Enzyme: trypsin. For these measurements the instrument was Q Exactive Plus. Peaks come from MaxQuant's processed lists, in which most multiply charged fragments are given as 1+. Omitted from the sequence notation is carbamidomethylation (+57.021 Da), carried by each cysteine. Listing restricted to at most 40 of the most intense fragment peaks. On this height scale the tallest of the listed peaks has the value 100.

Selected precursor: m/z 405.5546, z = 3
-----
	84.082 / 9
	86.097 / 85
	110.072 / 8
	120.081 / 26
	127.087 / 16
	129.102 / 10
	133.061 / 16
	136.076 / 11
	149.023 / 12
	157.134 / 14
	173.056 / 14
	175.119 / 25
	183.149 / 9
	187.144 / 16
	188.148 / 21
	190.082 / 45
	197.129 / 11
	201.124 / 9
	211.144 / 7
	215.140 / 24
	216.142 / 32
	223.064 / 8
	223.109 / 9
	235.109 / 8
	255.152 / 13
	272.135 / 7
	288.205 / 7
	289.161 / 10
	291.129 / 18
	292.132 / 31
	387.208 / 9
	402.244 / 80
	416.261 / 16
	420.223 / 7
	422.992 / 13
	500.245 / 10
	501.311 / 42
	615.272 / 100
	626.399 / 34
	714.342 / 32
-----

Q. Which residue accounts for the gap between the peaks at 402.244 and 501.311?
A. A difference of 99.067 is observed; it matches valine (V), residue mass 99.068.

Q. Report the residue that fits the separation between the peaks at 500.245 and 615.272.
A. A difference of 115.027 is observed; it matches aspartate (D), residue mass 115.027.

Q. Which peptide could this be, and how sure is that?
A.
1) DRVEDVVLNR | 99%

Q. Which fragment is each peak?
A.
- 86.10: Imm-L/I
- 175.12: y1+
- 272.14: b2+
- 289.16: y2+
- 402.24: y3+
- 500.25: b4+
- 501.31: y4+
- 615.27: b5+
- 714.34: b6+

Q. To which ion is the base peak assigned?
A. Identity of m/z 615.272: b5+ - the first 5 residues (DRVED), charge 1+.

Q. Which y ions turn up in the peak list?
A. y1, y2, y3 and y4.

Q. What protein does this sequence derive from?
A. Methionine synthase (metH, Q9I2Q2), residues 621 to 630.

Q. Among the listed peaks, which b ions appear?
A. b2, b4, b5 and b6.